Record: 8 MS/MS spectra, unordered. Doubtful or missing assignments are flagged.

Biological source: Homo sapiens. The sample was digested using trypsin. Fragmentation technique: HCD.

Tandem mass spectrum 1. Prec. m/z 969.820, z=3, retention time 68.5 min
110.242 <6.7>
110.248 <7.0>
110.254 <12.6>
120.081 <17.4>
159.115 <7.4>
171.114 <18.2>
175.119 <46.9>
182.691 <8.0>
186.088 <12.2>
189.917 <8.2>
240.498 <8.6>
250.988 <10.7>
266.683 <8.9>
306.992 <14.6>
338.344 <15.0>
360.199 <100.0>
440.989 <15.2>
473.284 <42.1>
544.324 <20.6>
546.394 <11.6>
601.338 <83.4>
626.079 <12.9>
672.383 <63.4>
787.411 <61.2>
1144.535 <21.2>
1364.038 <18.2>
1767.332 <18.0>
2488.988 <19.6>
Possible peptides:
1) VAEFFQGVDVIVN[+0.9840]ASSVEDIDAGAIGQR	0.55
2) VAEFFQ[+0.9840]GVDVIVNASSVEDIDAGAIGQR	0.30
Ions assigned for the first candidate:
360.20: y_3
601.34: y_6
672.38: y_7
787.41: y_8
175.12: y_1
473.28: y_4
544.32: y_5
171.11: b_2
120.08: imm F
186.09: internal QG

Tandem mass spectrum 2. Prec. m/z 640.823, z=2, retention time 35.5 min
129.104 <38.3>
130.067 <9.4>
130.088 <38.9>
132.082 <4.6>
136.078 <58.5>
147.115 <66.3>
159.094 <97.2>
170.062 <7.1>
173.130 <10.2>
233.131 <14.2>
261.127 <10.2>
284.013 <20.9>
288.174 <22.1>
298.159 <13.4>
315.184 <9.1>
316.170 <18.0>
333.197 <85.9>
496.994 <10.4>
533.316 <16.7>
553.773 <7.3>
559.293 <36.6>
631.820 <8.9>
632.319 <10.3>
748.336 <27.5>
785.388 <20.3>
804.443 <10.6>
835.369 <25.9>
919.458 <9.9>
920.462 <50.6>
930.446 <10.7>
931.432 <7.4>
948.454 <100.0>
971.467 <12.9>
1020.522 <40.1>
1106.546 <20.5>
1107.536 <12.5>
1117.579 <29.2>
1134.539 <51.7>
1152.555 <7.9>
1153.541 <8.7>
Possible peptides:
1) YPTDRDSIWK	0.99
Modified residues: none; Bond coverage: 7 of 9
Ions assigned:
948.45: b_8
159.09: imm W
333.20: y_2
147.12: y_1
136.08: imm Y
1134.54: b_9
920.46: a_8
1020.52: y_8
130.09: y_1-NH3
129.10: y_1-H2O
559.29: y_9^2+
1117.58: y_9
748.34: b_6
835.37: b_7
1106.55: a_9
316.17: y_2-NH3
533.32: y_4
233.13: a_2
930.45: b_8-H2O
804.44: y_6
632.32: p-H2O^2+ iso1
261.13: b_2
315.18: y_2-H2O
631.82: p-H2O^2+
931.43: b_8-NH3

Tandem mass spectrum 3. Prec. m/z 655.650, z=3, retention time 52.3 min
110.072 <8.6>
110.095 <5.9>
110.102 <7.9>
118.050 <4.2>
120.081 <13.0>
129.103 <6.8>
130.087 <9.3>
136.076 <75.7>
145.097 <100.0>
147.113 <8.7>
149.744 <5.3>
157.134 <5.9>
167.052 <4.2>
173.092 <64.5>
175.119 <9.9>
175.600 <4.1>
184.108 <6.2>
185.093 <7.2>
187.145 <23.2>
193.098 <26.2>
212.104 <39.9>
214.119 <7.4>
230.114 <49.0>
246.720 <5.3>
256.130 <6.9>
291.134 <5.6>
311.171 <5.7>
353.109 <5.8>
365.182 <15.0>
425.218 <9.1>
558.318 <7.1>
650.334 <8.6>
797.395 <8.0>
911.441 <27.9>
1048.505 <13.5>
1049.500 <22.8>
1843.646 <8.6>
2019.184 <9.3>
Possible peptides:
1) TAGYPNVN[+0.9840]VHNFTTSWR	0.40
2) TAGYPN[+0.9840]VNVHNFTTSWR	0.40
3) TAGYPNVNVHNFTTSWR with an M+1 precursor	0.10
Ions assigned for the first candidate:
145.10: a_2
136.08: imm Y
173.09: b_2
230.11: b_3
212.10: b_3-H2O
911.44: y_7
1048.51: y_8
120.08: imm F
175.12: y_1
110.07: imm H
650.33: y_5
797.40: y_6
214.12: internal NV
311.17: internal PNV

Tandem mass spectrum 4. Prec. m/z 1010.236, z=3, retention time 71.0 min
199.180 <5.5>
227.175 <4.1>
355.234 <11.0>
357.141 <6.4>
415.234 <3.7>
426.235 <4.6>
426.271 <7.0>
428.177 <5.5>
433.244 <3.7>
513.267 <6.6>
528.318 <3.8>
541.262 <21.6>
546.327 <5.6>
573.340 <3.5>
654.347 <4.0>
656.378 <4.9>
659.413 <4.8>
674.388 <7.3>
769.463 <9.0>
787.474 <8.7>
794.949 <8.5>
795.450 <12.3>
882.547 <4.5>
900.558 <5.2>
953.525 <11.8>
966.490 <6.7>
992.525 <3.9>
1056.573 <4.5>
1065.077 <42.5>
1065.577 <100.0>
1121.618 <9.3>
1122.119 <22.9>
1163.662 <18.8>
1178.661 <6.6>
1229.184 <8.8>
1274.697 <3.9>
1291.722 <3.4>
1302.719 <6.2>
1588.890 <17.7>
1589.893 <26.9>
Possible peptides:
1) LLQAFTLLPSGDALPSLQPLPHC[+57.0215]SVILK	0.90
Modified residues: carbamidomethylation on C23; Bond coverage: 11 of 27
Ions assigned:
1065.58: y_20^2+ iso1
1065.08: y_20^2+
1589.89: y_14 iso1
1122.12: y_21^2+ iso1
541.26: internal PSGDAL
1163.66: y_10
1588.89: y_14
795.45: y_14^2+ iso1
953.53: y_8
355.23: b_3
1121.62: y_21^2+
769.46: b_7-H2O
787.47: b_7
794.95: y_14^2+
674.39: b_6
426.27: b_4
357.14: internal PSGD
199.18: a_2
428.18: internal PSGDA
900.56: b_8
656.38: b_6-H2O
426.24: internal PSLQ
882.55: b_8-H2O
227.18: b_2
1274.70: y_11-NH3
433.24: internal AFTL
573.34: b_5
1291.72: y_11

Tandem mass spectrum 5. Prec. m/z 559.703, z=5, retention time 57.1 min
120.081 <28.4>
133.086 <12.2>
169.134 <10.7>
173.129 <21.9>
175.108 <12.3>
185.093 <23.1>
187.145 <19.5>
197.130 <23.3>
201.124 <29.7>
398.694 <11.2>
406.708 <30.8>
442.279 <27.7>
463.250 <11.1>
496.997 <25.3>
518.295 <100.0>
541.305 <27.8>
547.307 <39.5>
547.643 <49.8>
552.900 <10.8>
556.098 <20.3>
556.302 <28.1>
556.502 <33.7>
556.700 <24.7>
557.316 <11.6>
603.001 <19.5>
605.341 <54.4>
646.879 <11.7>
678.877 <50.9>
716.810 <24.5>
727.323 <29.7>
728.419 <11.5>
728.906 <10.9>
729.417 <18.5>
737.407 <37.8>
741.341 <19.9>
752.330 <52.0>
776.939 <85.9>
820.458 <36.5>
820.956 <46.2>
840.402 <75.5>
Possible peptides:
1) VDNHFNLLTTSPVFPHYIEKPLGR	0.90
Modified residues: none; Bond coverage: 8 of 23
Ions assigned:
518.30: y_13^3+
776.94: y_13^2+
840.40: b_7
605.34: y_10^2+
678.88: y_11^2+
547.64: y_14^3+ iso1
820.96: y_14^2+ iso1
547.31: y_14^3+
820.46: y_14^2+
556.50: p-NH3^5+ iso1
727.32: b_6
120.08: imm F
556.30: p-NH3^5+
442.28: y_4
556.70: p-NH3^5+ iso2
197.13: internal PV
185.09: internal SP
556.10: p-H2O^5+
728.42: y_12^2+
169.13: internal PV-CO

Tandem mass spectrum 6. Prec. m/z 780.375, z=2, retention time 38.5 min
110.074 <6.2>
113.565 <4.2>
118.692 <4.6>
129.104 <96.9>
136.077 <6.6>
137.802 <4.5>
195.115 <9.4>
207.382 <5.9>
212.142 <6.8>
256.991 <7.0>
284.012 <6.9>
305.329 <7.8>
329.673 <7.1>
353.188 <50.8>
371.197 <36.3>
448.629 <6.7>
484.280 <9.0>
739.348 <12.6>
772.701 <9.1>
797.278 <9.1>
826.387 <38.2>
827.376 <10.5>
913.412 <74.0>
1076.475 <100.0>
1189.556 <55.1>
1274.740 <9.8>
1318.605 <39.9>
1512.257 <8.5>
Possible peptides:
1) [+42.0106]-AKELYSSGEFSSGR	0.90
Modified residues: acetylation on the N-terminus; Bond coverage: 6 of 13
Ions assigned:
1076.48: y_10
913.41: y_9
1189.56: y_11
353.19: b_3-H2O
1318.61: y_12
826.39: y_8
371.20: b_3
739.35: y_7
484.28: b_4
136.08: imm Y

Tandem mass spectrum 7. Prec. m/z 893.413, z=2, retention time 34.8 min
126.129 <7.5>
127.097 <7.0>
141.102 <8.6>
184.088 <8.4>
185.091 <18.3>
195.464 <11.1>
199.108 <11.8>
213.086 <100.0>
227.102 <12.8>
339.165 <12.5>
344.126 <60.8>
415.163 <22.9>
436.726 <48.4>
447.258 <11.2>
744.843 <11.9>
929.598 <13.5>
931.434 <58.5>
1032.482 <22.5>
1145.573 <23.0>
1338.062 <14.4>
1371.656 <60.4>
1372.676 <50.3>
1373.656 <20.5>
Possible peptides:
1) PDMAPELTPEEEQATK	0.90
Modified residues: none; Bond coverage: 7 of 15
Ions assigned:
213.09: b_2
344.13: b_3
1371.66: y_12
931.43: y_8
1145.57: y_10
415.16: b_4
1032.48: y_9
185.09: a_2
227.10: internal PE
199.11: internal TP
447.26: y_4

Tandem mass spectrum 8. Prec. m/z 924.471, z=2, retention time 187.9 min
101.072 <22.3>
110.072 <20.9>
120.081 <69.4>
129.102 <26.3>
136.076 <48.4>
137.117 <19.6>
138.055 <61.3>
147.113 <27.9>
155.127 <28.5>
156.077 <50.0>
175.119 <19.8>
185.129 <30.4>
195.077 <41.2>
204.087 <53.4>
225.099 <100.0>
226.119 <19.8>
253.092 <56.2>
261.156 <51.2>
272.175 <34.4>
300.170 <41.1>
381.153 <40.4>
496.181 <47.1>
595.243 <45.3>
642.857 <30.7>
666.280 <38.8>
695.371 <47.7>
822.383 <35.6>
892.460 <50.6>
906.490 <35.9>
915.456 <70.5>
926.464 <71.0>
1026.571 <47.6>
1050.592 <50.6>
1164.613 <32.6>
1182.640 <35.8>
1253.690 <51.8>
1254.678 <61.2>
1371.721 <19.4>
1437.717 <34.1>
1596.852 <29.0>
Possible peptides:
1) N[+0.9840]HQDVAGVFALSSFLNK	0.98
Modified residues: deamidation on N1; Bond coverage: 9 of 16
Ions assigned:
225.10: a_2
915.46: p-H2O^2+
120.08: imm F
253.09: b_2
1253.69: y_12
261.16: y_2
695.37: y_6
1026.57: y_9
496.18: b_4
595.24: b_5
381.15: b_3
666.28: b_6
1182.64: y_11
822.38: b_8
185.13: internal AL
147.11: y_1
129.10: y_1-H2O
101.07: imm Q
110.07: imm H